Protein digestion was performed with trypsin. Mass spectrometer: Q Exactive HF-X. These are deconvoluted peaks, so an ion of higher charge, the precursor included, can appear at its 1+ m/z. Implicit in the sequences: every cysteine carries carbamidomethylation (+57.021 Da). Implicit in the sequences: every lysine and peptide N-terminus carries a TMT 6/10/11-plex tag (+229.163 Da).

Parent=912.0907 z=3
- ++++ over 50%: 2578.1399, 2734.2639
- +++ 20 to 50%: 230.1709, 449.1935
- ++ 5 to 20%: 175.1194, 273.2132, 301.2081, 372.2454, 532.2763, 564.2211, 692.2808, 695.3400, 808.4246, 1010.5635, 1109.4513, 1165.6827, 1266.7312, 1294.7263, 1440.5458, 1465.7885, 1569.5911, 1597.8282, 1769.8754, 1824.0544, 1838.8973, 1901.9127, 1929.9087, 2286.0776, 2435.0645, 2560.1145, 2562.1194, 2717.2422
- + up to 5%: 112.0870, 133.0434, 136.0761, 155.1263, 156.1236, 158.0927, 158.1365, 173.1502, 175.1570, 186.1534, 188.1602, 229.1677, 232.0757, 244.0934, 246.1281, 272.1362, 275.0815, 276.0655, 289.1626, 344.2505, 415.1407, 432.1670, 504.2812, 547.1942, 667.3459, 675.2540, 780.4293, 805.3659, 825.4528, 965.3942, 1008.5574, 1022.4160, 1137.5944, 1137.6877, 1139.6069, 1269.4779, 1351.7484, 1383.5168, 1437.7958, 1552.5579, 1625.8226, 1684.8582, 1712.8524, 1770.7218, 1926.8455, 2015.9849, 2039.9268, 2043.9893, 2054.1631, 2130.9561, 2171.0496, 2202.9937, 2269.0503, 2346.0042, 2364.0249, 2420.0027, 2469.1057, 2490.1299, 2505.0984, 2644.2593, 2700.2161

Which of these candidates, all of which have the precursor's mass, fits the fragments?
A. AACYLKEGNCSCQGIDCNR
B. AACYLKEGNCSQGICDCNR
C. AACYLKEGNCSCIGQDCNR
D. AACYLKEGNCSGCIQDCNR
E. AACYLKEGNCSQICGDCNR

Best fit: D
Matched b and y ion counts: 27 for A, 27 for B, 28 for C, 31 for D and 27 for E.

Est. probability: 99%
Matched peaks:
* 112.0870 = Imm-R-NH3
* 133.0434 = Imm-C(cam)
* 136.0761 = Imm-Y
* 158.0927 = y1-NH3+
* 175.1194 = y1+
* 230.1709 = cleaved tag
* 232.0757 = int. AC
* 244.0934 = int. QD
* 272.1362 = y2-NH3+
* 273.2132 = a1+
* 275.0815 = int. NC
* 276.0655 = int. DC
* 289.1626 = y2+
* 301.2081 = b1+
* 344.2505 = a2+
* 372.2454 = b2+
* 432.1670 = y3-NH3+
* 449.1935 = y3+
* 504.2812 = a3+
* 532.2763 = b3+
* 547.1942 = y4-NH3+
* 564.2211 = y4+
* 667.3459 = a4+
* 675.2540 = y5-NH3+
* 692.2808 = y5+
* 695.3400 = b4+
* 780.4293 = a5+
* 805.3659 = y6+
* 808.4246 = b5+
* 965.3942 = y7+
* 1022.4160 = y8+
* 1109.4513 = y9+
* 1137.6877 = a6+
* 1165.6827 = b6+
* 1266.7312 = a7+
* 1269.4779 = y10+
* 1294.7263 = b7+
* 1351.7484 = b8+
* 1383.5168 = y11+
* 1437.7958 = a9+
* 1440.5458 = y12+
* 1465.7885 = b9+
* 1552.5579 = y13-NH3+
* 1569.5911 = y13+
* 1597.8282 = a10+
* 1625.8226 = b10+
* 1684.8582 = a11+
* 1712.8524 = b11+
* 1769.8754 = b12+
* 1901.9127 = a13+
* 1926.8455 = y14+
* 1929.9087 = b13+
* 2039.9268 = y15+
* 2171.0496 = b15+
* 2202.9937 = y16+
* 2269.0503 = b16-NH3+
* 2286.0776 = b16+
* 2346.0042 = y17-NH3+
* 2734.2639 = precursor+